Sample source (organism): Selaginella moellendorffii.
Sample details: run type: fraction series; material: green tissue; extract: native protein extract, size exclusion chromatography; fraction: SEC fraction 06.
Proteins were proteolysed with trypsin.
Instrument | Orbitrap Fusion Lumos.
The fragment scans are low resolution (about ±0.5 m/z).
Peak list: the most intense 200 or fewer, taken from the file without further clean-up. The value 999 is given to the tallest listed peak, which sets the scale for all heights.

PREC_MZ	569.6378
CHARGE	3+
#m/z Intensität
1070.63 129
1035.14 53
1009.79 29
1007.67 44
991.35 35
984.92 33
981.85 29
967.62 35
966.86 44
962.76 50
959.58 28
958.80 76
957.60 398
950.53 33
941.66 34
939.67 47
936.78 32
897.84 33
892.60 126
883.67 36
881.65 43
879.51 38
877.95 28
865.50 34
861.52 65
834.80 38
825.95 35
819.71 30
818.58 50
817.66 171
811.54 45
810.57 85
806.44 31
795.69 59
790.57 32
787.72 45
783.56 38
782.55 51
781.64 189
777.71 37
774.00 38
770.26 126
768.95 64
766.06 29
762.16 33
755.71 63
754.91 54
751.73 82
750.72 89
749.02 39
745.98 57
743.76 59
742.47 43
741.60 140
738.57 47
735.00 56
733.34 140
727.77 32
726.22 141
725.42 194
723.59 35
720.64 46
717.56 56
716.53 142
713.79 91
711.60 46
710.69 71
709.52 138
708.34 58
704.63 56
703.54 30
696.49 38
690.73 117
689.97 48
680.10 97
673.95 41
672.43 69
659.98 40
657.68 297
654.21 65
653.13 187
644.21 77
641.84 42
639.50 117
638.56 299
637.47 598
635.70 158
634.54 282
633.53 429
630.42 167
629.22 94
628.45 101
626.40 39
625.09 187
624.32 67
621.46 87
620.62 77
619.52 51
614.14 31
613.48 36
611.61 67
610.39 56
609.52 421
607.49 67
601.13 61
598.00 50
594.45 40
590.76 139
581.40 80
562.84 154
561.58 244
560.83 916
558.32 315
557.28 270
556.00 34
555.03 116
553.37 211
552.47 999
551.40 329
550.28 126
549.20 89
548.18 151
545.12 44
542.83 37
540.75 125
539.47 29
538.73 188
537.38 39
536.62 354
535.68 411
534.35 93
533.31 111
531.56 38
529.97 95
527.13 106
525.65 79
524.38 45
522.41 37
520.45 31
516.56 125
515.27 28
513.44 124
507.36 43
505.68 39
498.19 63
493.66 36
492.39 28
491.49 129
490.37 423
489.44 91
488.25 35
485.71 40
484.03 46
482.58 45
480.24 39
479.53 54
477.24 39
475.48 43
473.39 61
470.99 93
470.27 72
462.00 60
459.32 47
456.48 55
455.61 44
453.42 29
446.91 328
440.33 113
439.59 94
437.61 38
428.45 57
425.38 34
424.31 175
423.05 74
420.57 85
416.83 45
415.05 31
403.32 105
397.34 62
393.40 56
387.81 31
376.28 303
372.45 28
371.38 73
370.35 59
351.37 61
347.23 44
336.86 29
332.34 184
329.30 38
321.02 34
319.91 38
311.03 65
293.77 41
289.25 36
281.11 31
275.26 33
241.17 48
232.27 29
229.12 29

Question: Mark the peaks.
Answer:
275.26  y2 +QK
403.32  y3 +Q
490.37  y4 +S
637.47  y5 +F
879.51  y7 +EL
440.33  y7 2+
540.75  y9 2+ +LS
633.53  y11 2+ +SV
725.42  y13 2+ +AI
329.30  b3 +EQA
628.45  b6 +ISV
741.60  b7 +L
957.60  b9 +SE
1070.63  b10 +L
535.68  b10 2+
609.52  b11 2+ +F
653.13  b12 2+ +S
424.31  b4-H2O
491.49  y4 isotope
638.56  y5 isotope
742.47  b7 isotope
958.80  b9 isotope

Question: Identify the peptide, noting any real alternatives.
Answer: EQAISVLSELFSQQK 99%

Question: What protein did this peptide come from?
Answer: PCI domain-containing protein (SELMODRAFT_437978, D8QSI4), residues 50 to 64 (other genes whose proteins hold it: 1).

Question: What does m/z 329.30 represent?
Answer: What appears at m/z 329.30 is b3, namely the first 3 residues (EQA), charge 1+.

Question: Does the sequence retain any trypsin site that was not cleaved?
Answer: It has none.

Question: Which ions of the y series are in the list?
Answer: y2, y3, y4, y5, y7, y9, y11 and y13.